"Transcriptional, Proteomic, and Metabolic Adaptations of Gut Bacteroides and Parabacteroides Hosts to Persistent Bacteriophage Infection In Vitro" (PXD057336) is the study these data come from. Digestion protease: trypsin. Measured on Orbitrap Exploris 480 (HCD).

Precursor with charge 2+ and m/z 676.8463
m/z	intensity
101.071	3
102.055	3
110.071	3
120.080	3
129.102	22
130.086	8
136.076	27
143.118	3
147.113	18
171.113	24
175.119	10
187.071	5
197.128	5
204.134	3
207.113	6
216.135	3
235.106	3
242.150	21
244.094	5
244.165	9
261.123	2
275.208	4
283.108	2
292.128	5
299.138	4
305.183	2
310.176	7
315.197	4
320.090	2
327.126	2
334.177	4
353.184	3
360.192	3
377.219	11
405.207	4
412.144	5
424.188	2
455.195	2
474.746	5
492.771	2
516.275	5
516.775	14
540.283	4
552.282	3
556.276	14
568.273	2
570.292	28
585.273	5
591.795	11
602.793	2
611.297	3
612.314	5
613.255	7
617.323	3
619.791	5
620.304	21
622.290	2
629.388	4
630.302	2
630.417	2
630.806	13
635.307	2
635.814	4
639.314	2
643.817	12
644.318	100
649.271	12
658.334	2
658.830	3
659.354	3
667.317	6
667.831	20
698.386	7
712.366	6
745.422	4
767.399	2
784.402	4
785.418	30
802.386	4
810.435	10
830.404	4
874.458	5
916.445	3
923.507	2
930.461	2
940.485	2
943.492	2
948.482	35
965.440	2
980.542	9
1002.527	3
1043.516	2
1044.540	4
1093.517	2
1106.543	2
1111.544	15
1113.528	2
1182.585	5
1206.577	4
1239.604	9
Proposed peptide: LGAYYSKPYYK, probability 99%
Mods: none | Chemical formula: C67H93N13O17 | Precursor mass error: -2.4 ppm | Explained intensity: 46% | Bonds covered: 9 of 10 | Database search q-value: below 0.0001 | Measured neutral mass: 1351.678 Da | Order not shown by the fragments: P8-Y9
Fragment ions: 147.113 [y_1 +K], 310.176 [y_2 +Y], 570.292 [y_4 +PY], 698.386 [y_5 +K], 785.418 [y_6 +S], 948.482 [y_7 +Y], 474.746 [y_7++], 1111.544 [y_8 +Y], 556.276 [y_8++], 1182.585 [y_9 +A], 591.795 [y_9++], 1239.604 [y_10 +G], 620.304 [y_10++], 171.113 [b_2 +LG], 242.150 [b_3 +A], 568.273 [b_5 +YY], 1043.516 [b_9], 1206.577 [b_10 +Y], 129.102 [y_1-H2O], 130.086 [y_1-NH3], 552.282 [y_4-H2O], 611.297 [y_10-H2O++], 143.118 [a_2], 540.283 [a_5], 207.113 [internal AY-CO], 216.135 [internal SK], 235.106 [internal AY], 261.123 [internal PY], 292.128 [internal GAY], 424.188 [internal PYY], 455.195 [internal GAYY], 136.076 [imm Y]